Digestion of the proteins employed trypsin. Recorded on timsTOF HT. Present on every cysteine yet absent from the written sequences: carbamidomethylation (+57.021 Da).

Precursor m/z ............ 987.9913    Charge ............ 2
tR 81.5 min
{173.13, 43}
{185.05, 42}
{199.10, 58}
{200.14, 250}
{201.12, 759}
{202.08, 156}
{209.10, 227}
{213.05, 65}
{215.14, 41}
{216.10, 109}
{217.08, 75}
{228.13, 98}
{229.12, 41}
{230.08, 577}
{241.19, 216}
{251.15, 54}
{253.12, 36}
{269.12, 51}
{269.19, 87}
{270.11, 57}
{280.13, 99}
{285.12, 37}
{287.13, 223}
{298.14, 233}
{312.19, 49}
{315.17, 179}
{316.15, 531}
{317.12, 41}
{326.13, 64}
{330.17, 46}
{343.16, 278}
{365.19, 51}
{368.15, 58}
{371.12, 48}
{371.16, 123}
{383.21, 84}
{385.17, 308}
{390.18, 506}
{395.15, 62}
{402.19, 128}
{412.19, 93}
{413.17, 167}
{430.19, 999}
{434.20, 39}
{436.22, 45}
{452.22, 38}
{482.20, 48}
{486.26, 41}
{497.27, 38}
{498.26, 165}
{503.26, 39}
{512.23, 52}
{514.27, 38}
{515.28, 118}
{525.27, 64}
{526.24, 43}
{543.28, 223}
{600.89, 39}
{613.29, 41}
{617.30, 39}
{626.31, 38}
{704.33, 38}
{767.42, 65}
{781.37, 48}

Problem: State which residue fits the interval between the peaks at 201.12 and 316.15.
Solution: It works out to 115.03, which fits aspartate (D) (residue mass 115.03).

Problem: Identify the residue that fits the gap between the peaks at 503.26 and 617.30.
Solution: The residue mass of asparagine (N) is 114.04, which matches the gap of 114.04.

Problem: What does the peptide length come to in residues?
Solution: The peptide has 18 residues.

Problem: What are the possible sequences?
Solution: SLDNISQALSELSNLHAY
Certainty: 99%

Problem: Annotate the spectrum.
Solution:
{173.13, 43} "a2"
{185.05, 42} "unassigned"
{199.10, 58} "unassigned"
{200.14, 250} "internal NI-CO"
{201.12, 759} "b2"
{202.08, 156} "internal SN"
{209.10, 227} "internal HA"
{213.05, 65} "unassigned"
{215.14, 41} "unassigned"
{216.10, 109} "internal SQ"
{217.08, 75} "internal SE"
{228.13, 98} "internal NI"
{229.12, 41} "internal LD"
{230.08, 577} "internal DN"
{241.19, 216} "unassigned"
{251.15, 54} "internal LH"
{253.12, 36} "y2"
{269.12, 51} "internal SQA-H2O"
{269.19, 87} "unassigned"
{270.11, 57} "unassigned"
{280.13, 99} "unassigned"
{285.12, 37} "unassigned"
{287.13, 223} "internal SQA"
{298.14, 233} "b3-H2O"
{312.19, 49} "unassigned"
{315.17, 179} "internal NIS"
{316.15, 531} "b3"
{317.12, 41} "unassigned"
{326.13, 64} "unassigned"
{330.17, 46} "unassigned"
{343.16, 278} "internal LDN"
{365.19, 51} "internal NLH"
{368.15, 58} "unassigned"
{371.12, 48} "unassigned"
{371.16, 123} "unassigned"
{383.21, 84} "unassigned"
{385.17, 308} "unassigned"
{390.18, 506} "y3"
{395.15, 62} "unassigned"
{402.19, 128} "unassigned"
{412.19, 93} "unassigned"
{413.17, 167} "b4-NH3"
{430.19, 999} "b4"
{434.20, 39} "unassigned"
{436.22, 45} "unassigned"
{452.22, 38} "internal SNLH"
{482.20, 48} "unassigned"
{486.26, 41} "unassigned"
{497.27, 38} "unassigned"
{498.26, 165} "unassigned"
{503.26, 39} "y4"
{512.23, 52} "unassigned"
{514.27, 38} "unassigned"
{515.28, 118} "a5"
{525.27, 64} "b5-H2O"
{526.24, 43} "unassigned"
{543.28, 223} "b5"
{600.89, 39} "unassigned"
{613.29, 41} "b6-NH3"
{617.30, 39} "y5"
{626.31, 38} "unassigned"
{704.33, 38} "y6"
{767.42, 65} "unassigned"
{781.37, 48} "unassigned"

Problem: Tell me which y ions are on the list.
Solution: y2, y3, y4, y5 and y6.

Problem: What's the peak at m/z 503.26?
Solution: m/z 503.26 represents y4, namely the last 4 residues (LHAY), charge 1+.